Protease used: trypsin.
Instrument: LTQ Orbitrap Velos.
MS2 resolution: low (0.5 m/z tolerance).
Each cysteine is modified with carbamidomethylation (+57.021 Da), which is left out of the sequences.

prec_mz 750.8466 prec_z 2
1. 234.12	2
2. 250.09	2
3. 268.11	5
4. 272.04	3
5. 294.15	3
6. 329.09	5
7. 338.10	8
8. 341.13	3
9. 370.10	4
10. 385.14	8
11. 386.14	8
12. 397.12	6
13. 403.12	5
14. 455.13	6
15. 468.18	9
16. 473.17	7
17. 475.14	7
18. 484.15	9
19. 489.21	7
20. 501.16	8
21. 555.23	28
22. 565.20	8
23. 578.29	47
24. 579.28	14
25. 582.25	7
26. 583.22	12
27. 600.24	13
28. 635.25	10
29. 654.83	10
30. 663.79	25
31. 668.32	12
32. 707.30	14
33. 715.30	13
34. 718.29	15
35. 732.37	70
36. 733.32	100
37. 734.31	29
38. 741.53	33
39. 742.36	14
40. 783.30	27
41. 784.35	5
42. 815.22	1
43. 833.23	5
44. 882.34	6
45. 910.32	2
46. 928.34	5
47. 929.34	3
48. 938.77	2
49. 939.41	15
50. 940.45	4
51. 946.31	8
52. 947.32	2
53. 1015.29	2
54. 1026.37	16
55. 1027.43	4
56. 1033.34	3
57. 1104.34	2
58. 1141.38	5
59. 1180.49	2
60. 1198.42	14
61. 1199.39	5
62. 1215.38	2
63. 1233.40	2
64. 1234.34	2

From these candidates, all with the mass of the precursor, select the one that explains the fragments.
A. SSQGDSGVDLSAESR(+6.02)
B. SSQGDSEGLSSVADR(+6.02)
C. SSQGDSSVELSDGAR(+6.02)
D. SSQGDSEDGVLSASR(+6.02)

SSQGDSGVDLSAESR(+6.02), candidate A.

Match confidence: secure
Fragment ions: 268.11: y2+ | 397.12: y3+ | 468.18: y4+ | 555.23: y5+ | 668.32: y6+ | 783.30: y7+ | 882.34: y8+ | 939.41: y9+ | 1026.37: y10+ | 1141.38: y11+ | 1198.42: y12+ | 600.24: y12++ | 663.79: y13++ | 707.30: y14++ | 475.14: b5+ | 718.29: b8+ | 833.23: b9+ | 946.31: b10+ | 1033.34: b11+ | 1104.34: b12+ | 1233.40: b13+ | 250.09: y2-H2O+ | 1180.49: y12-H2O+ | 654.83: y13-H2O++ | 815.22: b9-H2O+ | 928.34: b10-H2O+ | 741.53: parent-H2O++ | 784.35: y7+ iso1 | 940.45: y9+ iso1 | 947.32: b10+ iso1 | 1027.43: y10+ iso1 | 1199.39: y12+ iso1 | 1234.34: b13+ iso1